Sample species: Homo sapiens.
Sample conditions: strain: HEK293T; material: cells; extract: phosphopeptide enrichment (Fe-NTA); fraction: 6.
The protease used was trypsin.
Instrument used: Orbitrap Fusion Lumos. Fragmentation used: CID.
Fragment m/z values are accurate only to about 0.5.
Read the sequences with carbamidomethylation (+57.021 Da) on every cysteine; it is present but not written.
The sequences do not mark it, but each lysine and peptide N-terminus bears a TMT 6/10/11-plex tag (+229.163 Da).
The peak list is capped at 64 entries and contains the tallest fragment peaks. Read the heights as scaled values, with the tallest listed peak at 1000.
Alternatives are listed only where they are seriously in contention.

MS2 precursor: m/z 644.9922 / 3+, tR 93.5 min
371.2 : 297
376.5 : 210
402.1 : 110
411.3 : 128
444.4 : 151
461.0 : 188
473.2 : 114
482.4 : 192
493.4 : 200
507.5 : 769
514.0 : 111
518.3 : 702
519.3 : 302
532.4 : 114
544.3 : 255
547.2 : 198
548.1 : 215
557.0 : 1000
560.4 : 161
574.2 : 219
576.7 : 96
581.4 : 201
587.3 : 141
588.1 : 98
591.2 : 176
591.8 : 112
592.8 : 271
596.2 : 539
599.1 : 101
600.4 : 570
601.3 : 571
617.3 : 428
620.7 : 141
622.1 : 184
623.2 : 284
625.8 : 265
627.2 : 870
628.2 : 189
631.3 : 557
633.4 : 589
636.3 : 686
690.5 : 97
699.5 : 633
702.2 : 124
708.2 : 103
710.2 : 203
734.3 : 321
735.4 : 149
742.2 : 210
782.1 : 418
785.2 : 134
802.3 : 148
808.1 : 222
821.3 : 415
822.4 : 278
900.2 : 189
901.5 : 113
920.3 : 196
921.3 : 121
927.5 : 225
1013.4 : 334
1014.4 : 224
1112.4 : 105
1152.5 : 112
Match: LAGDS(ph)FIVSSEFPVR
Confidence in the match: 0.99
Modified residues: phosphorylation on S5
Formula: C82[13C]4H135N19[15N]O28P
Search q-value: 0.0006
Taxon: Homo sapiens
Precursor neutral mass: 1931.955 Da
Order not shown by the fragments: L1-I7, S10-E11, P13-R15
What each peak is: y3+ = 371.2, y7++ = 411.3, y8++ = 461.0, b7++ or b8-H3PO4++ = 507.5, y4+ = 518.3, y4+ iso1 = 519.3, b8++ = 557.0, b9++ = 600.4, b11-H2O++ = 699.5, b11++ = 708.2, y6+ = 734.3, y6+ iso1 = 735.4, b12++ = 782.1, y7+ = 821.3, y7+ iso1 = 822.4, y8+ = 920.3, y8+ iso1 = 921.3, b7+ = 1013.4, b7+ iso1 = 1014.4, b8+ = 1112.4